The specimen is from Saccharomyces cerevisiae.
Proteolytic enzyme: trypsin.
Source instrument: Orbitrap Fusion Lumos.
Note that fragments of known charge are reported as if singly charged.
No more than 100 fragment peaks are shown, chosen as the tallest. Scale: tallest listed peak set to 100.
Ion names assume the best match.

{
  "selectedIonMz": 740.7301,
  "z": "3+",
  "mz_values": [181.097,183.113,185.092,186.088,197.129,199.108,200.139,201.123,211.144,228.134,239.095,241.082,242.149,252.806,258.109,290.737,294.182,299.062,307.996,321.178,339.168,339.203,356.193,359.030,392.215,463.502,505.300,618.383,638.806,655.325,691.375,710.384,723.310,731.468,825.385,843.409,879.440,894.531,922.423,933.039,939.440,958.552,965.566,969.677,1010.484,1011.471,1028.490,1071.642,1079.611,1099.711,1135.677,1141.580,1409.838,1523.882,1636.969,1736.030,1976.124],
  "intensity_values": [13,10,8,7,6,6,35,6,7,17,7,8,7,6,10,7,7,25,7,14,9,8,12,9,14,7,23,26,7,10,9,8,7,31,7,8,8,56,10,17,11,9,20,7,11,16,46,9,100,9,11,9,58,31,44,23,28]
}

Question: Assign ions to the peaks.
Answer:
321.178: y3 +SSK
392.215: y4 +A
505.300: y5 +L
618.383: y6 +L
731.468: y7 +L
894.531: y8 +Y
965.566: y9 +A
1079.611: y10 +N
843.409: b7
1028.490: b9 +NA
1141.580: b10 +I
241.082: b2-H2O
939.440: b8-H2O
1010.484: b9-H2O
1011.471: b9-NH3
655.325: b12-NH3^2+
186.088: int NA
200.139: int IN-CO
228.134: int IN

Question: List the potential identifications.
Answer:
- EEIKDLDNAINAYLLLASSK 0.99